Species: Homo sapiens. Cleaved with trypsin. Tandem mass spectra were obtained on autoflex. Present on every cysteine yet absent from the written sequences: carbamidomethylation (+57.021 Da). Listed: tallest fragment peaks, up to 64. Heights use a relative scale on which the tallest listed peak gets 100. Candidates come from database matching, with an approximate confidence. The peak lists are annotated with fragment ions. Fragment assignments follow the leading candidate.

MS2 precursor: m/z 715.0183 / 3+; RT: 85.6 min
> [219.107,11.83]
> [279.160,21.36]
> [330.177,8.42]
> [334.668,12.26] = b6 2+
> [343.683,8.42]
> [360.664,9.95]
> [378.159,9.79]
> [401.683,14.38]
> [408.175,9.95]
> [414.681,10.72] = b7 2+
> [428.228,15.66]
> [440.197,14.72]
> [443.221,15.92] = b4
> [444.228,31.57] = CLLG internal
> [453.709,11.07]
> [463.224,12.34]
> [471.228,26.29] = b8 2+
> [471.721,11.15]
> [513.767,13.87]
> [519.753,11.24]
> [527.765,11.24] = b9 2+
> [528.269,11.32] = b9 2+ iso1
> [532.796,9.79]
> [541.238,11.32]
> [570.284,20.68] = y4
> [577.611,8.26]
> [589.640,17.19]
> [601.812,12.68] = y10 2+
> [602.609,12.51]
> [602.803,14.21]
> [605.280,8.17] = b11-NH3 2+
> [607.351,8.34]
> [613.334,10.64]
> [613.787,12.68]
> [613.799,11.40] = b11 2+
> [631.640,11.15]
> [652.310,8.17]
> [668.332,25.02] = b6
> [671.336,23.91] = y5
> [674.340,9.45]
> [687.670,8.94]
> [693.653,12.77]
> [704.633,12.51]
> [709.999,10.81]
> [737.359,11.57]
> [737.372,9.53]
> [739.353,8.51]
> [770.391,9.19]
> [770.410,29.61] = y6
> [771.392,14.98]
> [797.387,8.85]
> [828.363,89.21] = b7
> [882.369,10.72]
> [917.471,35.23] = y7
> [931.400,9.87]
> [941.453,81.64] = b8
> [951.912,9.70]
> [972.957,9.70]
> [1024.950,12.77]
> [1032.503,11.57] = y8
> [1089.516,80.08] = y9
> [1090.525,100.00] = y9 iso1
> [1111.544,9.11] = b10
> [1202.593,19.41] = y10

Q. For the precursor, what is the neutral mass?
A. The calculation (m/z − 1.00728) × 3 returns 2142.033 Da.

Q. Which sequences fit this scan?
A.
1. KAENPQCLLGDFVTEFFK (almost certain)